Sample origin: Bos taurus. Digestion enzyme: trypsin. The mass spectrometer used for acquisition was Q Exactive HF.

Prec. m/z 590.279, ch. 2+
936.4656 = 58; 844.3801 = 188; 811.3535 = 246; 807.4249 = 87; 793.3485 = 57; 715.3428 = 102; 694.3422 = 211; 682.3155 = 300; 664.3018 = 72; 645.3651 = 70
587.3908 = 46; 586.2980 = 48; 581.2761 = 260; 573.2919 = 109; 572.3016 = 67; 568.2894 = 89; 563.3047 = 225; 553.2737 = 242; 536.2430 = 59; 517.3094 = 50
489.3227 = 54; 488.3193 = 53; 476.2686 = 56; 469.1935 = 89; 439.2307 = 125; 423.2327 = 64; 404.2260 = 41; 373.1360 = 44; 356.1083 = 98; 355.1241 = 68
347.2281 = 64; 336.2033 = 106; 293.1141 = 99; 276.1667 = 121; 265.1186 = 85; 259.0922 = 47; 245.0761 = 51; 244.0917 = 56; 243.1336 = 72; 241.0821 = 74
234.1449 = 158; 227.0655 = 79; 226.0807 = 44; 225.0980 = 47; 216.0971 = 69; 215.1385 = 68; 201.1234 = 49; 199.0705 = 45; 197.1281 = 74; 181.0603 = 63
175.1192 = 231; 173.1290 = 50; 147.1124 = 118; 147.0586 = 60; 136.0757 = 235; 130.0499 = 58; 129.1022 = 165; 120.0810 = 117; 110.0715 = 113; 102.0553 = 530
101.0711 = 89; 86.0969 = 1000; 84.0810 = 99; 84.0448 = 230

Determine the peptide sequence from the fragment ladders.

Precursor m/z 590.279 at 2+ works out to 1178.543 Da neutral mass.

y ions, from the C-terminus, starting at water plus a proton (19.018):
y1 147.1124: +128.0946 = K
y2 234.1449: +87.0325 = S
y3 347.2281: +113.0832 = L/I
y4 476.2686: +129.0405 = E
y5 563.3047: +87.0361 = S
y6 694.3422: +131.0375 = M
y7 807.4249: +113.0827 = L/I
y8 936.4656: +129.0407 = E
Delta (MH+ - last y): 243.09 = possibly D + Q, or E + N, or G + W (order not shown)

The b ladder begins at 1.007 (a proton) and is read from the N-terminus:
b2 244.0917: +243.0844 = possibly D + Q, or E + N, or G + W (order not shown)
b3 373.1360: +129.0443 = E

Reading, N- to C-terminus: <gap 243.0844>ELMSELSK (unresolved stretches are given as masses). Each L may be isoleucine.

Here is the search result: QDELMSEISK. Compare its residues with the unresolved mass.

Gap 243.0844 -> QD (243.086)
Whole peptide: calculated 1178.549 Da, measured 1178.543.

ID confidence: very strong
Assigned peaks:
- 84.0448: immonium E-18
- 84.0810: immonium K-17
- 86.0969: immonium L/I
- 101.0711: a1
- 102.0553: immonium E
- 129.1022: y1-18
- 147.1124: y1
- 216.0971: a2
- 226.0807: b2-18
- 227.0655: b2-17
- 234.1449: y2
- 244.0917: b2
- 347.2281: y3
- 355.1241: b3-18
- 356.1083: b3-17
- 373.1360: b3
- 469.1935: b4-17
- 476.2686: y4
- 563.3047: y5
- 581.2761: parent-18(2+)
- 694.3422: y6
- 807.4249: y7
- 936.4656: y8
Probable co-eluting peptide: VVHSYEELEENYTR, 3+, precursor 589.94. Ions: y1 175.1192, y2 276.1667, b3 336.2033, b4 423.2327, y3 439.2307, y4 553.2737, b5 586.2980, y5 682.3155, b6 715.3428, y6 811.3535, b7 844.3801